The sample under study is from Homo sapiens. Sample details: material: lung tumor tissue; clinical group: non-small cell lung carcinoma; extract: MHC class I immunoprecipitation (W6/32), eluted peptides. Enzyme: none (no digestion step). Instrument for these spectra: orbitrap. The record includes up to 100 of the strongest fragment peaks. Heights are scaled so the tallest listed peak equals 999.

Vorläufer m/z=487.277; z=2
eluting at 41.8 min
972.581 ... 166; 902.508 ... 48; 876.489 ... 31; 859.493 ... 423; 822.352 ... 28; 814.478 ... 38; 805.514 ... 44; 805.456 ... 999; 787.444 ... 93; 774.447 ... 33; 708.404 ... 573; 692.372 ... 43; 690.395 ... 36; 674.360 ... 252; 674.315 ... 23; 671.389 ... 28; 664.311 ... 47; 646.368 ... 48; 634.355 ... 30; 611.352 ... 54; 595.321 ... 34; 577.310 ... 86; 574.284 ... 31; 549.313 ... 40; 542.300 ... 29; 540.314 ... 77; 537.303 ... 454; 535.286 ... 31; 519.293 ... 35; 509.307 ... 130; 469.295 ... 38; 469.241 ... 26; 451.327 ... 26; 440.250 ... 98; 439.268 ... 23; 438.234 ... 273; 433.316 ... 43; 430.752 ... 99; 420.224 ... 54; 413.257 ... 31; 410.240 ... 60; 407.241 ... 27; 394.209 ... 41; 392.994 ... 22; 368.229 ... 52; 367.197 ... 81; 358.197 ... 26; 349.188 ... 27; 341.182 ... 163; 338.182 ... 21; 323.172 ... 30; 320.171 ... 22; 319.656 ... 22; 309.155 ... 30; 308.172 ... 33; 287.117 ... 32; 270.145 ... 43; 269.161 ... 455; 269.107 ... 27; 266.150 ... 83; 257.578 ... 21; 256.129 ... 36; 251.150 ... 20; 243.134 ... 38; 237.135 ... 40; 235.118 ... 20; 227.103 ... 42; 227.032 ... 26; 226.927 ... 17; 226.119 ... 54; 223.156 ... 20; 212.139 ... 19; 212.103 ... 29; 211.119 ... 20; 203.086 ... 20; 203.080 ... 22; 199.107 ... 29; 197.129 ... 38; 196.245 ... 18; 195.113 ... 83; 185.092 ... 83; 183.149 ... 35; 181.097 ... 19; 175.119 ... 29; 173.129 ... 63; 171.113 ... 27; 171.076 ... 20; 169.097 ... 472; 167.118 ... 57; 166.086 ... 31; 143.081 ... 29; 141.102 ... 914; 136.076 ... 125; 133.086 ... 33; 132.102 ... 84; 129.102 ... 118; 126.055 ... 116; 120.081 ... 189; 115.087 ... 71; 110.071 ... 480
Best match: APPPATAVHL [almost certain]
Formula: C45H72N12O12 | Monoisotopic mass: 972.5393 Da | Backbone bonds with an ion: 9 of 9 | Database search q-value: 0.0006 | Protein match: Cytokine-inducible SH2-containing protein (CISH, Q9NSE2) | Position in protein: 199-208 | Species: Homo sapiens | Neutral mass: 972.539 Da | Stretches of unproven order: none
Fragment ions: 110.071 immonium H; 132.102 y1; 141.102 a2; 167.118 internal PP-28; 169.097 b2; 171.113 internal AV; 195.113 internal PP; 237.135 internal VH; 251.150 y2-18; 266.150 b3; 269.161 y2; 270.145 internal PAT; 308.172 internal AVH; 341.182 internal PATA; 367.197 internal PPAT; 368.229 y3; 438.234 internal PPATA; 439.268 y4; 440.250 internal PATAV; 535.286 b6; 537.303 internal PPATAV; 540.314 y5; 577.310 internal PATAVH; 611.352 y6; 690.395 y7-18; 708.404 y7; 787.444 y8-18; 805.456 y8; 902.508 y9